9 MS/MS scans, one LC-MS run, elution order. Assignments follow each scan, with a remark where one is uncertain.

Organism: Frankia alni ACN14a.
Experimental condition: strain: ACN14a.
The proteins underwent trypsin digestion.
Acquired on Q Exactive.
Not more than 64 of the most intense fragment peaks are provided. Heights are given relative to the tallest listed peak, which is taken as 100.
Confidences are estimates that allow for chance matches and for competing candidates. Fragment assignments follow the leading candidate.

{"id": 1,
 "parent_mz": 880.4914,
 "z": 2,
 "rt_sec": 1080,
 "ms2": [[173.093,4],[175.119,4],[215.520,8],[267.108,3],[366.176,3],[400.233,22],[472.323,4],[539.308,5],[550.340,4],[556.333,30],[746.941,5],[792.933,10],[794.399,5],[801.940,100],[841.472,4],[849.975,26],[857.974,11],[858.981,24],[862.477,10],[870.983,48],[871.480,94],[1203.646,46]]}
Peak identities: y1 +R (175.12); y4 +PAG (400.23); y5 +R (556.33); y14++ (746.94); b2 +HE (267.11); b3 +V (366.18); b11 (1203.65); b15++ (792.93); y5-NH3 (539.31); precursor-H2O++ (870.98); precursor-NH3++ (871.48)
Peptide candidates:
1) HEVVAVVTRPDRPAGR selected as M+1: 90%
PTMs: none
Protein: Methionyl-tRNA formyltransferase (fmt, Q0RF89)

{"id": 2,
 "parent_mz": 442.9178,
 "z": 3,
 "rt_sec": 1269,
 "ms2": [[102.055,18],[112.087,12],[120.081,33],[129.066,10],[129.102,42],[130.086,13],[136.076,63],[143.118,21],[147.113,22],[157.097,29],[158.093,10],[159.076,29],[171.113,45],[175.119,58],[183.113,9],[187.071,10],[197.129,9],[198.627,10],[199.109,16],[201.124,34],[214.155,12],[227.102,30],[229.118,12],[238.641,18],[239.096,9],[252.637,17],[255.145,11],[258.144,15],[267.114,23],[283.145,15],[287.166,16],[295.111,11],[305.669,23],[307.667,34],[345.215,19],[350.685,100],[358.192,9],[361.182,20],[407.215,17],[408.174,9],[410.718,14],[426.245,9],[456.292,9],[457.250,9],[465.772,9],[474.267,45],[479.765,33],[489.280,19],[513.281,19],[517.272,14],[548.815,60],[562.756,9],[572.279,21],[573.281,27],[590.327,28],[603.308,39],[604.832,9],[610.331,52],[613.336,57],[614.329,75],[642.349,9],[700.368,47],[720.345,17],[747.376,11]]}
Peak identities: y1 +R (175.12); y4 +PAL (456.29); y10++ (548.82); y11++ +E (613.34); b2 +VE (229.12); y1-NH3 (158.09); y8-H2O++ (426.25); a2 (201.12); imm. E (102.06); imm. R-NH3 (112.09)
Peptide candidates:
1) VEQVRGEAPALR selected as M+2: 65%

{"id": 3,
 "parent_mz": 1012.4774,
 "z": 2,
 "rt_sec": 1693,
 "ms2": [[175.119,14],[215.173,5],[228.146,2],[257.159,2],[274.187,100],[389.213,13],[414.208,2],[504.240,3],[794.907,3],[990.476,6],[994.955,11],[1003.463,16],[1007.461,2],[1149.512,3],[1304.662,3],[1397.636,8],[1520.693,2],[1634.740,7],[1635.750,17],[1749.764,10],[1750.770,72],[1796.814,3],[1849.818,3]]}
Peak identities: y1 +R (175.12); y2 +V (274.19); y3 +D (389.21); y4 +D (504.24); b2 +AR (228.15); b4 +GE (414.21); b17 (1634.74); b18 +D (1749.76); y2-NH3 (257.16); precursor-NH3++ (1003.46); b17 isotope (1635.75); b18 isotope (1750.77)
Peptide candidates:
1) ARGENVTFAAGSAASEDDVR selected as M+1: 55%
2) ARGEN(deam)VTFAAGSAASEDDVR: 35%
The extra dalton could be deamidation or an isotope peak.
Protein: Oxidoreductase, short-chain dehydrogenase/reductase (FRAAL4026, Q0RIK0)

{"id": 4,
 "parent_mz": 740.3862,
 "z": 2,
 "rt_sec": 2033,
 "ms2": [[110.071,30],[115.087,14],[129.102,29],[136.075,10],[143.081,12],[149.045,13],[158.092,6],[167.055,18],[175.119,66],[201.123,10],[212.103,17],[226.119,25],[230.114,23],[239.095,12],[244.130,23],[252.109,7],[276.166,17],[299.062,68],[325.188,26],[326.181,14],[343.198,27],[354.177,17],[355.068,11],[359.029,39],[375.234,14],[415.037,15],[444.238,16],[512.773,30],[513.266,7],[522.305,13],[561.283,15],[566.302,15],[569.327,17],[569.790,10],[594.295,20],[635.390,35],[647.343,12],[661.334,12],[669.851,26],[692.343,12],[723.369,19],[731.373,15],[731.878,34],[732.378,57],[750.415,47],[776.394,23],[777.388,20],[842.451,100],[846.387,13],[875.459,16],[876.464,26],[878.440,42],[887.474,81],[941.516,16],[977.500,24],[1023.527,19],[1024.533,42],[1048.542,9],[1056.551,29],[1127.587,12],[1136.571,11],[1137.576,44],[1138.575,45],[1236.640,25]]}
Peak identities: y1 +R (175.12); y6 (647.34); y7 +E (776.39); y8 +V (875.46); y10 +NF (1136.57); b2 +DK (244.13); b3 +V (343.20); y1-NH3 (158.09); b2-H2O (226.12); b3-H2O (325.19); precursor-NH3++ (731.37); precursor-NH3++ isotope (731.88); precursor-NH3++ 2nd isotope (732.38); y8 isotope (876.46); y10 isotope (1137.58); y10 2nd isotope (1138.58)
Peptide candidates:
1) DKVNFVETVSANR selected as M+1: 99%
PTMs: none
Protein: Glutamate binding protein of ABC transporter system (FRAAL5714, Q0RDX0)

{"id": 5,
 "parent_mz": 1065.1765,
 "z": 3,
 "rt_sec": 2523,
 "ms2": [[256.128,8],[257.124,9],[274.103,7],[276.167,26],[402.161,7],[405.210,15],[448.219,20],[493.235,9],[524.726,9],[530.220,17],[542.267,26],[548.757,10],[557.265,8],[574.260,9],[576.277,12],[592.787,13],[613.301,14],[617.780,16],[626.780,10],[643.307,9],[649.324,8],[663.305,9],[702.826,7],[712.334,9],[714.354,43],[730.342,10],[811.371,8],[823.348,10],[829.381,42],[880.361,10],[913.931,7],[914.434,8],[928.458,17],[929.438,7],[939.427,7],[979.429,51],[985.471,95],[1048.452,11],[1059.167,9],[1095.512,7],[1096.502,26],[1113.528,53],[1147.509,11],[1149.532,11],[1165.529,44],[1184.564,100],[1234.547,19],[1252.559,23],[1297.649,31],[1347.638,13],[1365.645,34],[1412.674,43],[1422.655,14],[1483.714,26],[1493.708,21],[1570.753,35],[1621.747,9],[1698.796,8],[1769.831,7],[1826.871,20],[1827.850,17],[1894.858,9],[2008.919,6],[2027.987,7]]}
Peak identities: y2 +TR (276.17); y3 +E (405.21); y4 +H (542.27); y5 +A (613.30); y6 +T (714.35); y7 +D (829.38); y8 +V (928.46); y9 +G (985.47); y9++ (493.24); y10 +Q (1113.53); y10++ (557.27); y11 +A (1184.56); y11++ (592.79); y12 +I (1297.65); y12++ (649.32); y13 +D (1412.67); y14 +A (1483.71); y15 +S (1570.75); y16 +Q (1698.80); y17 +A (1769.83); y18 +G (1826.87); y18++ (913.93); b4 (448.22); b6 +GA (576.28); b7 +S (663.31); b8 +C(cam) (823.35); b9 +G (880.36); b10 +V (979.43); b12 +SV (1165.53); b13 +S (1252.56); b13++ (626.78); b14 +I (1365.65); b15 +G (1422.66); b16 +A (1493.71); b17 +Q (1621.75); b17++ (811.37); b20 +SAD (1894.86); y10-H2O (1095.51); y10-NH3 (1096.50); y10-NH3++ (548.76); b11-H2O (1048.45); b11-H2O++ (524.73); b12-H2O (1147.51); b12-H2O++ (574.26); b13-H2O (1234.55); b13-H2O++ (617.78); b14-H2O (1347.64); b15-H2O++ (702.83); b20-NH3++ (939.43); internal GAQ (257.12); internal SAD (274.10); internal QSAD (402.16); y18++ isotope (914.43)
Peptide candidates:
1) KGFDGASC(cam)GVSVSIGAQSADIAQGVDTAHETR selected as M+2: 99%
PTMs: carbamidomethylation on C8
Protein: S-adenosylmethionine synthase (metK, Q0RF87)

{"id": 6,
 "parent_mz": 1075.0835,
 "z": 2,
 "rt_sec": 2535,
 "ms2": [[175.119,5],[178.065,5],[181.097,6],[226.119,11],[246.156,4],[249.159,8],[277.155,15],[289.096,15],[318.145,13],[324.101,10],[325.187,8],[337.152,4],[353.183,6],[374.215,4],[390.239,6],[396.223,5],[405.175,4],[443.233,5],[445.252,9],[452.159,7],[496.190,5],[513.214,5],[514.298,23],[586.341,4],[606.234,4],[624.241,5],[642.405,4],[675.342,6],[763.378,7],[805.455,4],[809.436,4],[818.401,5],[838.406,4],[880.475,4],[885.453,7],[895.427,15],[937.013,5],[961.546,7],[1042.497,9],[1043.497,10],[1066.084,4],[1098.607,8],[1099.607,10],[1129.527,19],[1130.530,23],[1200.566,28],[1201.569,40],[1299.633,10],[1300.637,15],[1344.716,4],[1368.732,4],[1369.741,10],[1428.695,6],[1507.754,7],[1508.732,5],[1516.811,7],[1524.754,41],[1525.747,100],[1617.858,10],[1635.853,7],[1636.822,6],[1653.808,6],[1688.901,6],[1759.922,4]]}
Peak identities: y5 (514.30); y6 +K (642.41); y7 +Y (805.46); y9 +GV (961.55); y10 +H (1098.61); y13 +GN(deam)V (1369.74); y14 +F (1516.81); y15 +T (1617.86); y15++ (809.44); y16 +A (1688.90); y17 +A (1759.92); y17++ (880.48); y18++ +L (937.01); b2 +YL (277.16); b3 +L (390.24); b13 (1344.72); b14 +Y (1507.75); b15 +K (1635.85); a2 (249.16); precursor-H2O++ (1066.08); y10 isotope (1099.61)
Peptide candidates:
1) YLLAATFGN(deam)VHGVYKPGNVK: 90%
PTMs: deamidation on N9
Protein: Fructose-bisphosphate aldolase (fbaA, Q0RBA8)

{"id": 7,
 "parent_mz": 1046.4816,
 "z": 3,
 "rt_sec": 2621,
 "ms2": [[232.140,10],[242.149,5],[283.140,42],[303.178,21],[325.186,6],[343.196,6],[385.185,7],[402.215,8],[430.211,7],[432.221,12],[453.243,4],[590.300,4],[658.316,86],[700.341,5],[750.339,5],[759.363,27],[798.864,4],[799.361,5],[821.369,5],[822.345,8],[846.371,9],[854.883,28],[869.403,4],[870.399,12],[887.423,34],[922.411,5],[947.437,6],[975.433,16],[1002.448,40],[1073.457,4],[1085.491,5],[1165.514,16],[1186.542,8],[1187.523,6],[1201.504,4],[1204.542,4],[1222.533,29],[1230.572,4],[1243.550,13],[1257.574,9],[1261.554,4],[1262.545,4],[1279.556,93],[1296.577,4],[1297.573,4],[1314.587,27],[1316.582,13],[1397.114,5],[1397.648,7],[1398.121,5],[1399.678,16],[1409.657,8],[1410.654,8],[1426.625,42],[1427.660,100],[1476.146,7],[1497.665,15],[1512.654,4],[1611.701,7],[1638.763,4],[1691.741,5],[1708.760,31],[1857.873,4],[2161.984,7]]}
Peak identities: y2 +GR (232.14); y3 +A (303.18); y4 +E (432.22); y6 +PE (658.32); y7 +T (759.36); y8 +Q (887.42); y9 +D (1002.45); y10 +Y (1165.51); y11 +G (1222.53); y12 +G (1279.56); y13 +F (1426.63); y14 +A (1497.67); y15 +N (1611.70); y16 +P (1708.76); y16++ (854.88); y26++ (1397.11); y28++ +GT (1476.15); b3 +IAG (242.15); b4 +T (343.20); b9 (975.43); b11 +PN (1186.54); b12 +A (1257.57); b13 +G (1314.59); b14 +L (1427.66); b16 +PN (1638.76); y8-H2O (869.40); y8-NH3 (870.40); y12-H2O (1261.55); y12-NH3 (1262.55); y16-NH3 (1691.74); y16-NH3++ (846.37); b4-H2O (325.19); b13-H2O (1296.58); b13-NH3 (1297.57); b14-H2O (1409.66); b14-NH3 (1410.65); b24-H2O++ (1230.57); a9 (947.44); a14 (1399.68); internal PNA (283.14); internal PNAF (430.21); internal PNAGL (453.24)
Peptide candidates:
1) IAGTYTAC(cam)HPNAGLPNAFGGYDQTPEEAGR selected as M+2: 99%
PTMs: carbamidomethylation on C8
Protein: Methionine synthase (metH, Q0RU92)

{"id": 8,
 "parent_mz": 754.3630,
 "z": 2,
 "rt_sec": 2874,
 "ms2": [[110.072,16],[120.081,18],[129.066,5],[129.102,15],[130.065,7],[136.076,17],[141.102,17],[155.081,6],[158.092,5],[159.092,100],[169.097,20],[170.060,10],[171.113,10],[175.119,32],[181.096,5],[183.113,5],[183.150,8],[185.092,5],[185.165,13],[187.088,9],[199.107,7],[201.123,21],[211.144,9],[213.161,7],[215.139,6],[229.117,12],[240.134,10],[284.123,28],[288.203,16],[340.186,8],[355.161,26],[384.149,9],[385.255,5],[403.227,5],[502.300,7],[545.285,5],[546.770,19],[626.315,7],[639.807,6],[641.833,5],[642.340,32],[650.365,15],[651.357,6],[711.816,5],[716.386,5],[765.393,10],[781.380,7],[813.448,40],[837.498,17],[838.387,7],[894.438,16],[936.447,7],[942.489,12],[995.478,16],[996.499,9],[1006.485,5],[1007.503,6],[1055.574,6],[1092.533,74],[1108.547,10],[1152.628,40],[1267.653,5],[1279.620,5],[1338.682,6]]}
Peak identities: y1 +R (175.12); y5 (650.37); y6 +D (765.39); y7 +E (894.44); y8 +T (995.48); y9 +P (1092.53); y9++ (546.77); y10++ +W (639.81); b2 +EV (229.12); y1-NH3 (158.09); a2 (201.12); imm. Y (136.08); imm. W (159.09)
Peptide candidates:
1) EVWPTEDYQLAR selected as M+1: 99%
PTMs: none
Protein: Mycothiol S-conjugate amidase (mca, Q0RCI9)

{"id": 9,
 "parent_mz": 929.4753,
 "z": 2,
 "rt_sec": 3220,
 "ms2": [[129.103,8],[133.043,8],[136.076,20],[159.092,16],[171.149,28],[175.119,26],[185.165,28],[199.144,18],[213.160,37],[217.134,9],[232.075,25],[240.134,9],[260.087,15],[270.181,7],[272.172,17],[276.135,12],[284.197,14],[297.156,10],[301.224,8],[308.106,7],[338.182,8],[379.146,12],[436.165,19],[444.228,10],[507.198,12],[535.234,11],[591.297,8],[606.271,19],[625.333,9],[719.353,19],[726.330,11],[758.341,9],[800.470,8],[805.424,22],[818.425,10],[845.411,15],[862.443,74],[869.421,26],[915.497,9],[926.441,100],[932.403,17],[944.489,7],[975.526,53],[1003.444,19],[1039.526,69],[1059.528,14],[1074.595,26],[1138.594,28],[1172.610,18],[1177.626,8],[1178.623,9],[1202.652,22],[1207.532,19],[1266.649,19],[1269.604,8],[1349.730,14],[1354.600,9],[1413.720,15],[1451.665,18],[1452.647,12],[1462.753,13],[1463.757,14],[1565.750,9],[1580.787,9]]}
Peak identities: y1 +R (175.12); y2 +Y (338.18); y5 +SSI (625.33); y7 +PM(ox) (869.42); y8 +G (926.44); y9 +I (1039.53); y10 +V (1138.59); y11 +Q (1266.65); y12 +F (1413.72); b2 +LV (213.16); b3 +A (284.20); b4 +C(cam) (444.23); b5 +F (591.30); b6 +Q (719.35); b7 +V (818.43); y7-CH4SO (805.42); y8-CH4SO (862.44); y9-CH4SO (975.53); y10-CH4SO (1074.60); y11-CH4SO (1202.65); y12-CH4SO (1349.73); y14-CH4SO (1580.79); a2 (185.17); internal VIG (270.18); internal AC(cam)F (379.15); internal C(cam)FQ (436.17); internal C(cam)FQV (535.23); imm. C(cam) (133.04); imm. Y (136.08)
Peptide candidates:
1) LVAC(cam)FQVIGPM(ox)SSIYR selected as M+1: 98%
PTMs: carbamidomethylation on C4 and oxidation on M11
Protein: Divalent cation tolerance protein (FRAAL2149, Q0RNT8)